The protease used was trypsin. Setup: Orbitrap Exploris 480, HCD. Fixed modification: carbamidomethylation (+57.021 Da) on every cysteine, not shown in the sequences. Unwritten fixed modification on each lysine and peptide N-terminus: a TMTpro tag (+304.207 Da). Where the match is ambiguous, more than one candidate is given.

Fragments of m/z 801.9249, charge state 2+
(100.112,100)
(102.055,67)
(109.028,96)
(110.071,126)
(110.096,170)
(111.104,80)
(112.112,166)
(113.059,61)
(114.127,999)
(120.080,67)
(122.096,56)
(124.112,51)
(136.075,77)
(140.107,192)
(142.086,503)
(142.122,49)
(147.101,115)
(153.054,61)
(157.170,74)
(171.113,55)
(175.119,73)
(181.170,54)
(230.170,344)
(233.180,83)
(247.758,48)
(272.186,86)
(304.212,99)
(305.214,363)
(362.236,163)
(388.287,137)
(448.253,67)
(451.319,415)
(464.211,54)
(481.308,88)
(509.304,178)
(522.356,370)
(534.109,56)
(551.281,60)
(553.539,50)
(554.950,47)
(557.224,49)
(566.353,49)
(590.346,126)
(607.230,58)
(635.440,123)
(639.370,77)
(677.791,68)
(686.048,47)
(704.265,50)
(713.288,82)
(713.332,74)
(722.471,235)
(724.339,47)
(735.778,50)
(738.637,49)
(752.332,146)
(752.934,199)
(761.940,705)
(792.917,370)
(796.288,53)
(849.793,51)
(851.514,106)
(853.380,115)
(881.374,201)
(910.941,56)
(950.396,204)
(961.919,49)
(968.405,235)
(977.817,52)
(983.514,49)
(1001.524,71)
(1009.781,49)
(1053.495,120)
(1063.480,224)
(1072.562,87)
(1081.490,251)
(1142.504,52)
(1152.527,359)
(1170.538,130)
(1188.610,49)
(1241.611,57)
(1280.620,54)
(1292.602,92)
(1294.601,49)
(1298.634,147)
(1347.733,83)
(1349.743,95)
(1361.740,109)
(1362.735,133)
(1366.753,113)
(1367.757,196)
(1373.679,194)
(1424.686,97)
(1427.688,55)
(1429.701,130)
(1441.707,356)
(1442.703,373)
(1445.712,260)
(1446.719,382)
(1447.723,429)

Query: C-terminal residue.
Lysine, symbol K.

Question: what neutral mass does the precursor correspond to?
Neutral mass: 1601.835 Da; formula: (m/z − 1.00728) × 2.

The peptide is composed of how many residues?
A total of 8 residues.

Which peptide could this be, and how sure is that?
GFY(ph)ESLAK, confident, 99%

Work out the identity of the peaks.
immonium E	102.06
immonium F	120.08
immonium Y	136.08
tag ion	305.21
b1	362.24
y1	451.32
a2	481.31
b2	509.30
y2	522.36
y3	635.44
y4	722.47
a3	724.34
b3	752.33
p-H3PO4^2+	752.93
p-H2O^2+	792.92
y5	851.51
a4	853.38
b4	881.37
b5-H2O	950.40
b5	968.41
a6	1053.50
b6-H2O	1063.48
b6	1081.49
b7	1152.53
y7	1241.61